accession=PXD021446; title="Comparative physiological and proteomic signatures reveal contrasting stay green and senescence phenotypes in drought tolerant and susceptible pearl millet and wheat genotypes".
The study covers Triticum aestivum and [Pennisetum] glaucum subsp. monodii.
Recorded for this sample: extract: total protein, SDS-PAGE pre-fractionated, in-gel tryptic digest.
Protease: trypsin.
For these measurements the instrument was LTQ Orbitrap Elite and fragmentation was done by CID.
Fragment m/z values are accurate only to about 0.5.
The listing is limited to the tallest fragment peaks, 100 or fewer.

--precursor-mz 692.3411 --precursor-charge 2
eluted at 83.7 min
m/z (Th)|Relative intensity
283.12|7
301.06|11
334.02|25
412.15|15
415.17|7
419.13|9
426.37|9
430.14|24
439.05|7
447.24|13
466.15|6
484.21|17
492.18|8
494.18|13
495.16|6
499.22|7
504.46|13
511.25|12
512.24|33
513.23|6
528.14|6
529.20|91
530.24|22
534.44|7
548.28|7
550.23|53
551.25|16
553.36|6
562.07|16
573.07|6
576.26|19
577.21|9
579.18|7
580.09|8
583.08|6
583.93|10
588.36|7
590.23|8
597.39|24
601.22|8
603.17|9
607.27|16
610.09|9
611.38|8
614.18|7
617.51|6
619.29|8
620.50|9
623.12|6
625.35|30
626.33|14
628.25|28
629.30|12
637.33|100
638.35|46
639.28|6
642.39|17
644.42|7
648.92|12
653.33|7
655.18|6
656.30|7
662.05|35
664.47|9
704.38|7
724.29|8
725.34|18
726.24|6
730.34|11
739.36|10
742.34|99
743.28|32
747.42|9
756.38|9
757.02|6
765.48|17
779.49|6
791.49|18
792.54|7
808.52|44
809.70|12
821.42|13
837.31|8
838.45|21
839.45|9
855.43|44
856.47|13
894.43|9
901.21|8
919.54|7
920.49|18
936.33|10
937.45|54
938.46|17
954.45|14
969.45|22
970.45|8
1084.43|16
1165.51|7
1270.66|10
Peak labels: [(334.02, "b3"), (419.13, "a4"), (447.24, "b4"), (548.28, "a5"), (550.23, "y4"), (551.25, "y4 iso1"), (576.26, "b5"), (577.21, "b5 iso1"), (619.29, "y5-H2O or y10 2+"), (637.33, "y5"), (638.35, "y5 iso1"), (730.34, "b6-NH3"), (747.42, "b6"), (808.52, "y6"), (809.70, "y6 iso1"), (919.54, "y7-H2O"), (937.45, "y7"), (938.46, "y7 iso1"), (1165.51, "y9")]
Suggested sequence: FADLEK(+43.01)SPMFR (prob. 90%)
Chemical formula: C62H94N16O18S; Calculated mass: 1382.6653 Da; Precursor error: +1.7 ppm; Precursor neutral mass: 1382.668 Da; Residues the ladder does not order: F1-A2, P8-R11